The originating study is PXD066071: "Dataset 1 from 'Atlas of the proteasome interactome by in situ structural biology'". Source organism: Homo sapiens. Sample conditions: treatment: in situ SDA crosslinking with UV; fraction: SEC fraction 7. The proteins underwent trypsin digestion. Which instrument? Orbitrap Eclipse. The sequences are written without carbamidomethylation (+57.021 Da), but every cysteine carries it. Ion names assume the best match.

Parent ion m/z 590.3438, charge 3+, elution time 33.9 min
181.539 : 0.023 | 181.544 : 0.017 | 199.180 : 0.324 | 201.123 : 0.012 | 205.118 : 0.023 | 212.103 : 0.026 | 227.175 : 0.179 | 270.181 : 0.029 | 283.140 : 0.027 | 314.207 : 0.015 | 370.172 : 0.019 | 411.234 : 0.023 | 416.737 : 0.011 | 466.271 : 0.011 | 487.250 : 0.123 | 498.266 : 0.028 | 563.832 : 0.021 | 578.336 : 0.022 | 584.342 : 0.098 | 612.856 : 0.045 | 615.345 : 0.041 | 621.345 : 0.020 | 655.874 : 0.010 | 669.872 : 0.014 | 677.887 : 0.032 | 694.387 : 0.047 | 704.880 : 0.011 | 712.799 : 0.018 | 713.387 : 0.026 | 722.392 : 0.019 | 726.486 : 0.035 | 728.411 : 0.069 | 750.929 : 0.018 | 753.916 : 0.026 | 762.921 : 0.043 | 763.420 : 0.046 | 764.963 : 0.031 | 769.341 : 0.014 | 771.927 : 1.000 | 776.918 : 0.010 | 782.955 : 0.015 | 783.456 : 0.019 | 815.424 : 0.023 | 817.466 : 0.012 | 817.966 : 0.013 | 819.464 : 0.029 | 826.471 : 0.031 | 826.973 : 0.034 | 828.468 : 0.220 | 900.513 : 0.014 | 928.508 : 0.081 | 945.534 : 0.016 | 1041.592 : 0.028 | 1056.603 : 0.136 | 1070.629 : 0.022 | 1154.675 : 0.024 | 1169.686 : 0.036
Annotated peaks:
205.12 → y2
487.25 → y5
615.35 → y6
563.83 → y10(2+)
621.35 → y11(2+)
677.89 → y12(2+)
728.41 → y13(2+)
771.93 → y14(2+)
828.47 → y15(2+)
227.18 → b2
314.21 → b3
928.51 → b8
1041.59 → b9
1154.68 → b10
782.96 → b14(2+)
826.47 → b15(2+)
762.92 → y14-H2O(2+)
763.42 → y14-NH3(2+)
819.46 → y15-H2O(2+)
817.47 → b15-H2O(2+)
199.18 → a2
900.51 → a8
584.34 → p-H2O(3+)
201.12 → int(LS)
212.10 → int(PN)
283.14 → int(PNA)
370.17 → int(PNAS)
411.23 → int(KPNA)
783.46 → b14(2+) 13C
817.97 → b15-H2O(2+) 13C
826.97 → b15(2+) 13C
Rank 1: ILSTIDRELLKPNASV
How sure: firm
Elemental formula: C78H137N21O25 | Theoretical neutral mass: 1768.0094 Da | Precursor error: +0.1 ppm | Share of listed intensity explained: 79% | Taxon: Homo sapiens | Measured neutral mass: 1768.010 Da